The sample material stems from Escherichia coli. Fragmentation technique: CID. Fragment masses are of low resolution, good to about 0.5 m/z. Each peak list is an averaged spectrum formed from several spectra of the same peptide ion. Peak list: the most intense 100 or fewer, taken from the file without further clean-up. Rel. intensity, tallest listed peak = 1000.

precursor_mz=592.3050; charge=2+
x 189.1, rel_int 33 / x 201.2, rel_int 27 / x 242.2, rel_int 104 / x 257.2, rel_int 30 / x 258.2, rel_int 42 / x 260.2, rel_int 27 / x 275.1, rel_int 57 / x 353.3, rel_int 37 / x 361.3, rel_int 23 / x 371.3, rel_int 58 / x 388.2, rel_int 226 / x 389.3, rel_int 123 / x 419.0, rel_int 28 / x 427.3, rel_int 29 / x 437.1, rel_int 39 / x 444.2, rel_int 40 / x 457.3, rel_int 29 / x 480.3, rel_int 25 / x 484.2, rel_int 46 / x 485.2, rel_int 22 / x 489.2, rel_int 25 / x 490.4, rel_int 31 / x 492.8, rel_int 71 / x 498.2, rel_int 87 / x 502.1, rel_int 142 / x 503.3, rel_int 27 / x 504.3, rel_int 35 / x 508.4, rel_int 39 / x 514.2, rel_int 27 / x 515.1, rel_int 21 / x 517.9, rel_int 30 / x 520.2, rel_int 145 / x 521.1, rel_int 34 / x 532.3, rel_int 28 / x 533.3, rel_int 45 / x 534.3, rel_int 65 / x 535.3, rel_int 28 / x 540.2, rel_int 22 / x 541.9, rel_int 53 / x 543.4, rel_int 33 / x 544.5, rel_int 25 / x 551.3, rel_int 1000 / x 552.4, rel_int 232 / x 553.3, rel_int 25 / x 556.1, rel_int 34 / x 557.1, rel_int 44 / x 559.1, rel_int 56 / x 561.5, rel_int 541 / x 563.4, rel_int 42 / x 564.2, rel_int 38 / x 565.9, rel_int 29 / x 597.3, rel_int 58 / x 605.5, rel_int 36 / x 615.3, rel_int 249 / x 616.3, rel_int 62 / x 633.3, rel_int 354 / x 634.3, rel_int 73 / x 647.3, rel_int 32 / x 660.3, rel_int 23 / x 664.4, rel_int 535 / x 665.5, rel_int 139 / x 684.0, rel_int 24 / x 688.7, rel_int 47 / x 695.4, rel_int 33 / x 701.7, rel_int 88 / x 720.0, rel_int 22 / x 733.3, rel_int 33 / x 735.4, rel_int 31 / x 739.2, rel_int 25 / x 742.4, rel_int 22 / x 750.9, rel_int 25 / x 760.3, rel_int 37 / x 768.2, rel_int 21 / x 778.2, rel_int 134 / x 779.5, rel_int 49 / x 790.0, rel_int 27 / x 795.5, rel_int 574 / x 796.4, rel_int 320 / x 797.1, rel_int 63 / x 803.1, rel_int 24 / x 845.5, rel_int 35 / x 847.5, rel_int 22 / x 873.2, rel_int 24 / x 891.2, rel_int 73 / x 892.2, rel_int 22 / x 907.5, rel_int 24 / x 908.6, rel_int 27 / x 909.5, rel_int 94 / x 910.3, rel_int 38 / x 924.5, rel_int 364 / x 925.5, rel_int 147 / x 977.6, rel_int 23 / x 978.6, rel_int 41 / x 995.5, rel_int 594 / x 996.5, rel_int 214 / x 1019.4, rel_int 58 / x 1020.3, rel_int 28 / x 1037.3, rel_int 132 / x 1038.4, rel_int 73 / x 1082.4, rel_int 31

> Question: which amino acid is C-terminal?
Lysine (K).

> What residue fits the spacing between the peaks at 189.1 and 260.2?
Measured gap 71.1 versus residue mass 71.0: a match to alanine (A).

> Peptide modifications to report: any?
None.

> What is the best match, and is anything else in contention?
TSAEMLYLQK
Chance of being right: 99%
Also possible: -

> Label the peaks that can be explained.
189.1: b2+, 242.2: b3-H2O+, 257.2: y2-H2O+, 260.2: b3+, 275.1: y2+, 388.2: y3+, 498.2: y8++, 502.1: b5-H2O+, 503.3: b5-H2O+ M+1, 520.2: b5+, 521.1: b5+ M+1, 534.3: y4-NH3+, 535.3: y4-NH3+ M+1, 551.3: y4+, 552.4: y4+ M+1, 615.3: b6-H2O+, 616.3: b6-H2O+ M+1, 633.3: b6+, 634.3: b6+ M+1, 664.4: y5+, 665.5: y5+ M+1, 778.2: b7-H2O+, 795.5: y6+, 907.5: y7-NH3+, 909.5: b8+, 924.5: y7+, 925.5: y7+ M+1, 977.6: y8-H2O+, 995.5: y8+, 996.5: y8+ M+1

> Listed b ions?
b2, b3, b5, b6 and b8.

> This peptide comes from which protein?
Mannosyl-3-phosphoglycerate phosphatase (yedP, P76329), residues 50 to 59.

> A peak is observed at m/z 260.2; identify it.
m/z 260.2 corresponds to b3+, i.e. the first 3 residues (TSA), charge 1+.

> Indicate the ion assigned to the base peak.
Peak at m/z 551.3, assigned y4+: the last 4 residues (YLQK), charge 1+.